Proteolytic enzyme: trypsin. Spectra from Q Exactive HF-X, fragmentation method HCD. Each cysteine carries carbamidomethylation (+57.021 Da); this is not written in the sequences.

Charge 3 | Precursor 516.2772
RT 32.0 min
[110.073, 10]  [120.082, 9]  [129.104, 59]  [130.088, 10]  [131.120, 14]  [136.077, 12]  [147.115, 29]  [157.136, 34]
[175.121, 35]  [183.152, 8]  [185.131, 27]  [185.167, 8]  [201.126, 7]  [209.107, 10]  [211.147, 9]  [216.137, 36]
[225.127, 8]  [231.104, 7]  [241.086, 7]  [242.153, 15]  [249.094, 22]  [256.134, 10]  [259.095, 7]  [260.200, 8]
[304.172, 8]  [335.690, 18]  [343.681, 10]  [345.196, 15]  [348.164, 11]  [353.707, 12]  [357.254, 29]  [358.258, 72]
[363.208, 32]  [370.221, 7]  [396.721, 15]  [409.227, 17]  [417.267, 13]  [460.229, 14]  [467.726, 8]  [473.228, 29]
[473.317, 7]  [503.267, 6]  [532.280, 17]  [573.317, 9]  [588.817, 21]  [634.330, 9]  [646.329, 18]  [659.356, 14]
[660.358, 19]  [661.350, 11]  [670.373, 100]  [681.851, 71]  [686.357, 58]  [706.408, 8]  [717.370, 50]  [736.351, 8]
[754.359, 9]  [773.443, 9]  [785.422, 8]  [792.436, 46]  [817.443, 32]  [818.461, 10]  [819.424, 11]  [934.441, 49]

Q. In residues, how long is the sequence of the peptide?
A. Residues: 13.

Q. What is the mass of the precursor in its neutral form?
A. (m/z − 1.00728) × 3 = 1545.810 Da.

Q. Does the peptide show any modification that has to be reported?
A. No modification to report.

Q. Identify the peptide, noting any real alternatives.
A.
- LAADIYRPDDNKR [99%]

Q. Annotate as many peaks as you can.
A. 175.121: y1 | 417.267: y3 | 532.280: y8^2 | 588.817: y9^2 | 646.329: y10^2 | 681.851: y11^2 | 717.370: y12^2 | 185.131: b2 | 157.136: a2 | 136.077: Imm-Y

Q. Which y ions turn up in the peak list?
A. y1, y3, y8, y9, y10, y11 and y12.

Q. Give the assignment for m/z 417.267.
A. The peak at m/z 417.267 is assigned to y3, which represents the last 3 residues (NKR), charge 1+.

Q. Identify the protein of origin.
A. Putative esterase (BTBSAS_60056, A0A2X0QNM2, Brochothrix thermosphacta), residues 19 to 31 (shared; other genes: 1).

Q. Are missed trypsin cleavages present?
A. 1, located after K12.